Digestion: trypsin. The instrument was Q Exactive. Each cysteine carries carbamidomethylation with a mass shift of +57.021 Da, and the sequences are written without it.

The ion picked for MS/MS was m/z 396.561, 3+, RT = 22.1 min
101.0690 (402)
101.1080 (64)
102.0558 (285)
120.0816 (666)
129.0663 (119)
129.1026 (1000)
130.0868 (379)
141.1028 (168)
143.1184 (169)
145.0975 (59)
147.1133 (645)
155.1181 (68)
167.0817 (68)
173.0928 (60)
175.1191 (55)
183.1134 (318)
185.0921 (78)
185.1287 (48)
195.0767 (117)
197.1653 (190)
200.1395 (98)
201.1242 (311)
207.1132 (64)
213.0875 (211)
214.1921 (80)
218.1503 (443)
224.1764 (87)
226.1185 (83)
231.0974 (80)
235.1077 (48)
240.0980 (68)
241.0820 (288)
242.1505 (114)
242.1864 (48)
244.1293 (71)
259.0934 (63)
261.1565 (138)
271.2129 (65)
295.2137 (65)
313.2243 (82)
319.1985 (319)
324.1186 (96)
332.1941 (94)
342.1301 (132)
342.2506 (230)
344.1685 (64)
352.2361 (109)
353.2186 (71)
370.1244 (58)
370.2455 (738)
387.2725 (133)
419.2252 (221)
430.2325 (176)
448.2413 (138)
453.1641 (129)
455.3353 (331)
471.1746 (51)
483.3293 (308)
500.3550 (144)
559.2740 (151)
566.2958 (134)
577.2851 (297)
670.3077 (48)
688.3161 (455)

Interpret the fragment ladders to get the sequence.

Neutral mass 1186.661 Da (precursor m/z 396.561, 3+).

y series | from C-terminus | start H2O + H+ (19.018):
y1 147.1133: +128.0955 = K
y2 218.1503: +71.0370 = A
y3 319.1985: +101.0482 = T
y4 448.2413: +129.0428 = E
y5 577.2851: +129.0438 = E
From the last y ion up to MH+: 610.38 = residues not identified by this step

Take a proton (1.007) as the start and read the b series from the N-terminus:
b2 242.1864: +241.1791 = possibly K + L/I (order not shown)
b3 313.2243: +71.0379 = A
b4 370.2455: +57.0212 = G
b5 483.3293: +113.0838 = L/I

Across the two ladders, b 483.3293 to the complement of y 577.2851: 128.06 = Q

These singly charged ions give only part of the sequence: [241.1791]AGLQEETAK. L = Leu or Ile.

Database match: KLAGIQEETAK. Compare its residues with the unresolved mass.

Gap 241.1791 -> KL (241.179)
The peptide's calculated mass is 1186.656 Da.

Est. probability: 0.99
Interpreted peaks:
| m/z | ion |
|---|---|
| 147.1133 | y1+ +K |
| 218.1503 | y2+ +A |
| 319.1985 | y3+ +T |
| 448.2413 | y4+ +E |
| 577.2851 | y5+ +E |
| 242.1864 | b2+ +KL |
| 313.2243 | b3+ +A |
| 370.2455 | b4+ +G |
| 483.3293 | b5+ +I |
| 129.1026 | y1-H2O+ |
| 130.0868 | y1-NH3+ |
| 200.1395 | y2-H2O+ |
| 201.1242 | y2-NH3+ |
| 430.2325 | y4-H2O+ |
| 559.2740 | y5-H2O+ |
| 688.3161 | y6-NH3+ |
| 344.1685 | y6-H2O++ |
| 224.1764 | b2-H2O+ |
| 295.2137 | b3-H2O+ |
| 352.2361 | b4-H2O+ |
| 353.2186 | b4-NH3+ |
| 101.1080 | a1+ |
| 214.1921 | a2+ |
| 342.2506 | a4+ |
| 455.3353 | a5+ |
| 129.0663 | internal AG |
| 145.0975 | internal TA-CO |
| 173.0928 | internal TA |
| 185.1287 | internal LA |
| 213.0875 | internal ET-H2O |
| 231.0974 | internal ET |
| 241.0820 | internal EE-H2O |
| 242.1505 | internal IQ |
| 259.0934 | internal EE |
| 102.0558 | E immonium |